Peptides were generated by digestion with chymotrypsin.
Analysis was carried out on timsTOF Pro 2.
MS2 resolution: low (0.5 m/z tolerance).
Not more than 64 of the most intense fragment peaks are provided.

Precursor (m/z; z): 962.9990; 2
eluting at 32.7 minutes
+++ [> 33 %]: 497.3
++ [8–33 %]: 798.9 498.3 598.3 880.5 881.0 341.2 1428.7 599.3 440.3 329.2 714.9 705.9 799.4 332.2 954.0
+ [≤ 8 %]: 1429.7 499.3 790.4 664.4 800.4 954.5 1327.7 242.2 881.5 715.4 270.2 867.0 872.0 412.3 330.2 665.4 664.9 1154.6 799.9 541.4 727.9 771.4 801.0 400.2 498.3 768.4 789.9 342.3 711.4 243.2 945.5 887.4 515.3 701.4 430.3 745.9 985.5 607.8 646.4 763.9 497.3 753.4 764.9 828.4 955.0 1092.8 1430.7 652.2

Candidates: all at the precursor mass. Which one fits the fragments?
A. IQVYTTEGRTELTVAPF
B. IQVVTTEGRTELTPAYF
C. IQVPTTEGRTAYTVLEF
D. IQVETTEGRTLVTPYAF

Option: B; peptide: IQVVTTEGRTELTPAYF.

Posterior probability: 0.99
Marked peaks: y4 at 497.3 | b15++ at 798.9 | y5 at 598.3 | b16++ at 880.5 | b3 at 341.2 | b13 at 1428.7 | b4 at 440.3 | y2 at 329.2 | b13++ at 714.9 | b13-H2O++ at 705.9 | precursor-H2O++ at 954.0 | b13 isotope at 1429.7 | b12 at 1327.7 | b2 at 242.2 | a4 at 412.3 | y10 at 1154.6 | b5 at 541.4 | b7 at 771.4 | y3 at 400.2 | y6 at 711.4 | b7-H2O at 753.4 | b8 at 828.4